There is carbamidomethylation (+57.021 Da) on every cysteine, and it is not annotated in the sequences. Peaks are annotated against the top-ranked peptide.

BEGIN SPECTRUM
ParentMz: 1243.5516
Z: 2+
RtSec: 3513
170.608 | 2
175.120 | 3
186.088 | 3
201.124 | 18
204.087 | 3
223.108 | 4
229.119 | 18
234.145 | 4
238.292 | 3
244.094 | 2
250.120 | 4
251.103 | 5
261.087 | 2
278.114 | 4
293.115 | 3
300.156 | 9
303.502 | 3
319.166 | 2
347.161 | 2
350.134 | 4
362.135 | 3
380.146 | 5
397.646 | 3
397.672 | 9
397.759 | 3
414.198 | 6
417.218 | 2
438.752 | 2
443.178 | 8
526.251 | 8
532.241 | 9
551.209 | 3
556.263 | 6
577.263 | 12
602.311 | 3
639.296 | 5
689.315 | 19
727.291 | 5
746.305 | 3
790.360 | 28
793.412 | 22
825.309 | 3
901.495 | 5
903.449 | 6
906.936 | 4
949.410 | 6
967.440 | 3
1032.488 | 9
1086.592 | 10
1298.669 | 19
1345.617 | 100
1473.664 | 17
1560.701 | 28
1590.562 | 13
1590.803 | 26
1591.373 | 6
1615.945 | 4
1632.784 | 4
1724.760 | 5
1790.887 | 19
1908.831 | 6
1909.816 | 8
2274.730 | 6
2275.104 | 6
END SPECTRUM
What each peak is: 186.09 -> int(AN); 201.12 -> a2+; 223.11 -> int(YS-CO); 229.12 -> b2+; 234.15 -> y2+; 250.12 -> int(NY-CO); 251.10 -> int(YS); 278.11 -> int(NY); 293.12 -> int(EY); 300.16 -> b3+; 350.13 -> int(YGE); 362.14 -> int(EYS-H2O); 380.15 -> int(EYS); 414.20 -> b4+; 443.18 -> int(PSEE); 526.25 -> y4+; 556.26 -> int(PSEEL); 577.26 -> b5+; 689.32 -> y5+; 746.31 -> b7-NH3+; 790.36 -> y6+; 903.45 -> y7+; 1032.49 -> y8+; 1345.62 -> y11+; 1473.66 -> y13+; 1560.70 -> y14+; 1909.82 -> y17+
Assignment: DLANYGEYSGAPSEELTYEYSK
Match probability: 99%
Could also be: none in contention
Modified residues: none | Molecular formula: C110H156N24O42 | Mass error: +3.1 ppm | Intensity explained: 59% | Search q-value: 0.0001 | Taxon: Schistosoma mansoni | Neutral mass: 2485.089 Da

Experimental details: Organism of origin: Schistosoma mansoni. Adult worms perfused from mice at 45 days, fixed in RNAlater, microdissected; sonicated, RapiGest denaturation, reduction/alkylation, trypsin digestion; nano-LC-MS/MS DDA on Q Exactive HF, Orbitrap Fusion (CID/HCD) or Q Exactive (geLC). Sample details: material: esophageal fragment; time: adult, 45 days after mouse infection. The protease here was trypsin.